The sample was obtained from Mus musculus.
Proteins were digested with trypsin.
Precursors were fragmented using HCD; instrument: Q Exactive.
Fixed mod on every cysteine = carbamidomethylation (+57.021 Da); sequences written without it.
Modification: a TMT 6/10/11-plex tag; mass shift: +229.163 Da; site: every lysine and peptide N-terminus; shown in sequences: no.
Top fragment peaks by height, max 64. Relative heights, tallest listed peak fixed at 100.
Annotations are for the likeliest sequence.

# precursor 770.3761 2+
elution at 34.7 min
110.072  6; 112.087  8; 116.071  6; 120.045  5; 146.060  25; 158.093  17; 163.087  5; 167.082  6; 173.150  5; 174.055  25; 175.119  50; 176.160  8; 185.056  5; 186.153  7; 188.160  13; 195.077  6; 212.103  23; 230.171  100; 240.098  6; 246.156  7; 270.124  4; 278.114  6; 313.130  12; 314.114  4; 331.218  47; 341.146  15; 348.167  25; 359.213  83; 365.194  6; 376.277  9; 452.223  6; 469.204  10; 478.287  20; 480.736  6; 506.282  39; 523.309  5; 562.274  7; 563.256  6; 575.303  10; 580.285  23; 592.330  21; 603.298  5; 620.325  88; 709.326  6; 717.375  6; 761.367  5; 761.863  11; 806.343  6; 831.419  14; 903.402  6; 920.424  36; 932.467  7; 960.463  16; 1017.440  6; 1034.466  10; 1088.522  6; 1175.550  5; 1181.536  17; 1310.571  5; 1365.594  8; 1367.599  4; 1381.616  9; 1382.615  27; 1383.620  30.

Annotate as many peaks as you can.
112.09 [R-17 immonium]; 158.09 [y1-17]; 175.12 [y1]; 212.10 [int. NP]; 230.17 [whole tag]; 278.11 [int. SW[+3.9949]]; 331.22 [a1]; 341.15 [int. PNE]; 348.17 [y2-17]; 359.21 [b1]; 365.19 [y2]; 452.22 [y3]; 469.20 [int. PNEQ]; 478.29 [a2]; 506.28 [b2]; 562.27 [y4-18]; 563.26 [y4-17]; 580.29 [y4]; 592.33 [a3]; 603.30 [b3-17]; 620.33 [b3]; 709.33 [y5]; 717.38 [b4]; 761.37 [precursor-18^2+]; 761.86 [precursor-17^2+]; 806.34 [y6-17]; 831.42 [b5]; 903.40 [y7-17]; 920.42 [y7]; 932.47 [a6]; 960.46 [b6]; 1017.44 [y8-17]; 1034.47 [y8]; 1088.52 [b7]; 1175.55 [b8]; 1181.54 [y9]

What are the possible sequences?
1. EFNPNEQSW[+3.9949]R | 90%

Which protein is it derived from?
DnaJ homolog subfamily A member 4 (Dnaja4, Q9JMC3), residues 366 to 375.

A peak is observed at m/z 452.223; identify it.
The signal at m/z 452.223 corresponds to y3, namely the last 3 residues (SWR), charge 1+.

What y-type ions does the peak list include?
y1, y2, y3, y4, y5, y7, y8 and y9.